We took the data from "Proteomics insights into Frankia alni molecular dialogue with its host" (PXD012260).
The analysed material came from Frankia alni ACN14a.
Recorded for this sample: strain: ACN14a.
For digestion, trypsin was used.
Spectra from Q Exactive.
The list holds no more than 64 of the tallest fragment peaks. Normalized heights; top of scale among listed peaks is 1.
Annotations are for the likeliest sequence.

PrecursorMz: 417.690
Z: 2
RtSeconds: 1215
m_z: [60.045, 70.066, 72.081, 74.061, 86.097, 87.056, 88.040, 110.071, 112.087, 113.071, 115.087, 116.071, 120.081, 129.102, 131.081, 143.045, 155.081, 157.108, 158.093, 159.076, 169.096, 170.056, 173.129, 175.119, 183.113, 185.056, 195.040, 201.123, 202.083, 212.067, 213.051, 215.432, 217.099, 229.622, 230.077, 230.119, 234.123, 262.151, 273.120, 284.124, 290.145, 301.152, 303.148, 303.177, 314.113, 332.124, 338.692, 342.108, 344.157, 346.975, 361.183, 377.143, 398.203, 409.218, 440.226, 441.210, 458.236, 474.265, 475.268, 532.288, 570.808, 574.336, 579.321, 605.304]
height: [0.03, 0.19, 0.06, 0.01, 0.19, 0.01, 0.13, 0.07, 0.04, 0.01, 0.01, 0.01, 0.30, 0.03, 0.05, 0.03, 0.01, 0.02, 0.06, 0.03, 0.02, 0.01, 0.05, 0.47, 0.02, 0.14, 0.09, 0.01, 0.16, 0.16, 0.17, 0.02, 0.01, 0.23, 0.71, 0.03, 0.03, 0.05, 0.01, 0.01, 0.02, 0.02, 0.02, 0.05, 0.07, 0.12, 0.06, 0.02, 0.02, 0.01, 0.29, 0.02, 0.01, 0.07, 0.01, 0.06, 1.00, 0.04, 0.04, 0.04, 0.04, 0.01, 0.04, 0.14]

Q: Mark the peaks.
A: 175.119 y(1) +R; 290.145 y(2) +D; 361.183 y(3) +A; 458.236 y(4) +P; 229.622 y(4)++; 605.304 y(5) +F; 230.077 b(2) +DN; 377.143 b(3) +F; 157.108 y(1)-H2O; 158.093 y(1)-NH3; 273.120 y(2)-NH3; 344.157 y(3)-NH3; 440.226 y(4)-H2O; 441.210 y(4)-NH3; 212.067 b(2)-H2O; 213.051 b(2)-NH3; 88.040 a(1); 202.083 a(2); 169.096 PA internal; 284.124 PAD internal; 70.066 immonium P; 87.056 immonium N; 112.087 immonium R-NH3; 120.081 immonium F

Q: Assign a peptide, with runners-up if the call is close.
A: DNFPADR
Confidence: high

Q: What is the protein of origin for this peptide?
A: Methyltransferase (FRAAL5320, Q0REZ9), residues 73 to 79 (not unique: other genes encoding it, 15).

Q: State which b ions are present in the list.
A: b2 and b3.

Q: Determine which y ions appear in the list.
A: y1, y2, y3, y4 and y5.

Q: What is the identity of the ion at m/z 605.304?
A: That peak, m/z 605.304, is y(5): the last 5 residues (FPADR), charge 1+.